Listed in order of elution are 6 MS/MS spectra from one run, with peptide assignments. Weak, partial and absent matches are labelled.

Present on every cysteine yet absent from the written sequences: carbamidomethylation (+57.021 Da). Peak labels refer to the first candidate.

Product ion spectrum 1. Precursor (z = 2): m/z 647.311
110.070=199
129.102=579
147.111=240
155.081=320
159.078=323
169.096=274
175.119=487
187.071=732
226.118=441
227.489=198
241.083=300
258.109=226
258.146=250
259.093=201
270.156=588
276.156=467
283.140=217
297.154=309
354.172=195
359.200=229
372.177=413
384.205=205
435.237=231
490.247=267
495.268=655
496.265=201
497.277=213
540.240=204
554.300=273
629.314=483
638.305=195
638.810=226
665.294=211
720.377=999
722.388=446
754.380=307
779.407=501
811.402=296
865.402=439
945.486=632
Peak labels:
mz,ion
175.12,y1 +R
754.38,y8
811.40,y9 +G
490.25,y11^2 +PA
187.07,b2 +GE
258.11,b3 +A
540.24,b7
270.16,y2-H2O
865.40,y10-NH3
159.08,a2
638.31,precursor-H2O^2
226.12,internal-AGP
283.14,internal-GPAG
297.15,internal-AGPA
638.81,precursor-H2O^2 13C
Interpretation: GEAGPAGP(+15.99)AGPAGP(+15.99)R (doubtful, 10%); alternatively GEAGPAGP(+15.99)AGP(+15.99)AGPR (doubtful, 10%); alternatively GEAGPAGPAGP(+15.99)AGP(+15.99)R (doubtful, 10%); alternatively other (leaning, 70%)

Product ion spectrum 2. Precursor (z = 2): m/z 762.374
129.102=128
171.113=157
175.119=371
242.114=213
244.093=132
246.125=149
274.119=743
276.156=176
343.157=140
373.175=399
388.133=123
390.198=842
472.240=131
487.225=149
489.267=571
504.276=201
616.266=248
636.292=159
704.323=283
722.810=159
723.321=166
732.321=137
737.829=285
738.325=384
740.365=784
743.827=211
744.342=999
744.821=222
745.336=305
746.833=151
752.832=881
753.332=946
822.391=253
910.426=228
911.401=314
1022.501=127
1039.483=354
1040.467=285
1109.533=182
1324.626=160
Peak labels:
mz,ion
175.12,y1 +R
636.29,y6
822.39,y8 +SV
1022.50,y10 +TV
1109.53,y11 +S
1324.63,y14 +SGA
343.16,b4
171.11,a2
Interpretation: TPSGASTVSVGSSETR as its M+1 isotope (fairly confident, 90%)
Molecular formula: C60H103N19O27

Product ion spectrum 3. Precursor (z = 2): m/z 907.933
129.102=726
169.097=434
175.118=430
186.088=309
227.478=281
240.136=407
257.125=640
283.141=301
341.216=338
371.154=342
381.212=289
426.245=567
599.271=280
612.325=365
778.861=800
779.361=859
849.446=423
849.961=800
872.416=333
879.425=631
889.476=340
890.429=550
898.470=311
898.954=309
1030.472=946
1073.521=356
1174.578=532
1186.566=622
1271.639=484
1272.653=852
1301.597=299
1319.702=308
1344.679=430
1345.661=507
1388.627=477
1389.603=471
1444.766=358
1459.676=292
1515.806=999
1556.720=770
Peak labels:
mz,ion
175.12,y1 +R
426.25,y4 +PGP
612.33,y5 +W
872.42,y7 +ME
1030.47,y9 +SA
1186.57,y11 +GV
1301.60,y12 +D
1459.68,y14 +AS
1556.72,y15 +P
778.86,y15^2
1388.63,b13
240.14,b2-H2O
371.15,internal-PASD
779.36,y15^2 13C
Interpretation: KEPASDGVSAMEWPGPR as its M+1 isotope (confident, 99%)
Molecular formula: C78H120N22O26S

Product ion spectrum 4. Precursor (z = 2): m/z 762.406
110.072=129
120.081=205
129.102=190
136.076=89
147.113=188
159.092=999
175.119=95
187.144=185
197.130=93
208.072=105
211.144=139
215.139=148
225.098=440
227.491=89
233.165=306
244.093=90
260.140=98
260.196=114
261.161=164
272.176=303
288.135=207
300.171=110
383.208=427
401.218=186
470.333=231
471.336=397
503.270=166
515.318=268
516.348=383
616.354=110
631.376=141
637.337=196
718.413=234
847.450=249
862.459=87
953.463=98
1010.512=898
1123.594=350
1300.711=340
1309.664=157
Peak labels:
mz,ion
147.11,y1 +K
516.35,y5
631.38,y6 +N(+0.98)
718.41,y7 +S
847.45,y8 +E
1010.51,y9 +Y
1123.59,y10 +I
1309.66,y11 +W
215.14,b2 +IT
401.22,b3 +W
129.10,y1-H2O
197.13,b2-H2O
383.21,b3-H2O
187.14,a2
244.09,internal-N(+0.98)GA
260.14,internal-TW-CO
272.18,internal-WI-CO
288.14,internal-TW
300.17,internal-WI
136.08,Imm-Y
159.09,Imm-W
Interpretation: ITWIYESN(+0.98)GALKK (confident, 98%)
Molecular formula: C71H110N16O21

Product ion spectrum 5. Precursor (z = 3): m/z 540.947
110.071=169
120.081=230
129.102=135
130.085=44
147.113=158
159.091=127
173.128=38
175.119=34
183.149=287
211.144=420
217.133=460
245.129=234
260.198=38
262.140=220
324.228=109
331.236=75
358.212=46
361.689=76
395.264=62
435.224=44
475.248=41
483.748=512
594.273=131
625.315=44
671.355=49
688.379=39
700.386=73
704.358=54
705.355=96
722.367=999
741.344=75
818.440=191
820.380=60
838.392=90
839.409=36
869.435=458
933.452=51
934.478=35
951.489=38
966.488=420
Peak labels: no assignments
Interpretation: none found

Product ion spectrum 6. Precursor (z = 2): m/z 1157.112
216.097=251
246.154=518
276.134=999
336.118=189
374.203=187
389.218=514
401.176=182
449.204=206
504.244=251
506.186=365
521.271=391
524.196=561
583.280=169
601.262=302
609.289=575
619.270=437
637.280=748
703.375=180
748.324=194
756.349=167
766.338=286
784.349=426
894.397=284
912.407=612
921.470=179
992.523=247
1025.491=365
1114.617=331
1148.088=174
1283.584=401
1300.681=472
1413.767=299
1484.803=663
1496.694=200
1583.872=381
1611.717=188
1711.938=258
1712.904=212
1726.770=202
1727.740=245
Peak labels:
mz,ion
1114.62,y10
1300.68,y12 +AD
1413.77,y13 +I
1484.80,y14 +A
1583.87,y15 +V
1711.94,y16 +Q
216.10,b2 +SQ
401.18,b4 +NA
583.28,b6-H2O
1148.09,precursor-NH3^2
Interpretation: SQNASLQVAIADAEQRGELALK as its M+1 isotope (fairly confident, 85%); alternatively other (doubtful, 15%)
Molecular formula: C97H166N30O35

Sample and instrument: Sample origin: Bos taurus. Sample details: strain: Holstein; material: rumen epithelium. Proteins were digested with trypsin. Spectra were recorded on Q Exactive HF using HCD fragmentation.